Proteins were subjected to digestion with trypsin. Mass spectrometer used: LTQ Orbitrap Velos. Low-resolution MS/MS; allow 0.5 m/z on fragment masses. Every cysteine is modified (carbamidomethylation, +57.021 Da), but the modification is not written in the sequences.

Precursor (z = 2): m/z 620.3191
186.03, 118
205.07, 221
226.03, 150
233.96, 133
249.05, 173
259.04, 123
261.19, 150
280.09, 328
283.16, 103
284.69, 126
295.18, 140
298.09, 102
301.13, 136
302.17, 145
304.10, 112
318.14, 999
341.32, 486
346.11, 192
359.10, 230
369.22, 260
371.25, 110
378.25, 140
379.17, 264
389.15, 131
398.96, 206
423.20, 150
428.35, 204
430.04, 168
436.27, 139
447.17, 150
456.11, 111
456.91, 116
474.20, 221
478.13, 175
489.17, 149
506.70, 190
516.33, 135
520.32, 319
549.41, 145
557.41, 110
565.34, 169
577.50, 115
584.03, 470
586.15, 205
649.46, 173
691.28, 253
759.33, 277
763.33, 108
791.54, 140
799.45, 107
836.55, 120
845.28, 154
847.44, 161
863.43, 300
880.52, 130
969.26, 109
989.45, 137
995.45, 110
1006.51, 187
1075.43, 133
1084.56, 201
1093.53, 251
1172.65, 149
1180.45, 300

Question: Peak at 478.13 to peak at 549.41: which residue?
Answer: A residue mass of 71.04, that of alanine (A), matches the observed gap of 71.28.

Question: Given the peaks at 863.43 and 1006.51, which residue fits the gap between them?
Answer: The gap comes to 143.08. The residue that fits is glutamate (E) with methylation, residue mass 143.06.

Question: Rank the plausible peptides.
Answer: RLEYEATE(me)SK, probability 0.90

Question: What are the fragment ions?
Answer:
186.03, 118 [unknown]
205.07, 221 [unknown]
226.03, 150 [unknown]
233.96, 133 [unknown]
249.05, 173 [unknown]
259.04, 123 [unknown]
261.19, 150 [unknown]
280.09, 328 [unknown]
283.16, 103 [unknown]
284.69, 126 [unknown]
295.18, 140 [unknown]
298.09, 102 [unknown]
301.13, 136 [unknown]
302.17, 145 [unknown]
304.10, 112 [unknown]
318.14, 999 [unknown]
341.32, 486 [unknown]
346.11, 192 [unknown]
359.10, 230 [unknown]
369.22, 260 [unknown]
371.25, 110 [a3]
378.25, 140 [unknown]
379.17, 264 [unknown]
389.15, 131 [unknown]
398.96, 206 [unknown]
423.20, 150 [unknown]
428.35, 204 [unknown]
430.04, 168 [unknown]
436.27, 139 [unknown]
447.17, 150 [unknown]
456.11, 111 [unknown]
456.91, 116 [unknown]
474.20, 221 [unknown]
478.13, 175 [y4]
489.17, 149 [unknown]
506.70, 190 [unknown]
516.33, 135 [unknown]
520.32, 319 [unknown]
549.41, 145 [y5]
557.41, 110 [unknown]
565.34, 169 [unknown]
577.50, 115 [unknown]
584.03, 470 [unknown]
586.15, 205 [unknown]
649.46, 173 [unknown]
691.28, 253 [b5]
759.33, 277 [unknown]
763.33, 108 [unknown]
791.54, 140 [unknown]
799.45, 107 [unknown]
836.55, 120 [unknown]
845.28, 154 [unknown]
847.44, 161 [unknown]
863.43, 300 [b7]
880.52, 130 [unknown]
969.26, 109 [unknown]
989.45, 137 [b8-NH3]
995.45, 110 [unknown]
1006.51, 187 [b8]
1075.43, 133 [b9-H2O]
1084.56, 201 [unknown]
1093.53, 251 [b9]
1172.65, 149 [unknown]
1180.45, 300 [unknown]

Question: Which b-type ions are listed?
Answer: b5, b7, b8 and b9.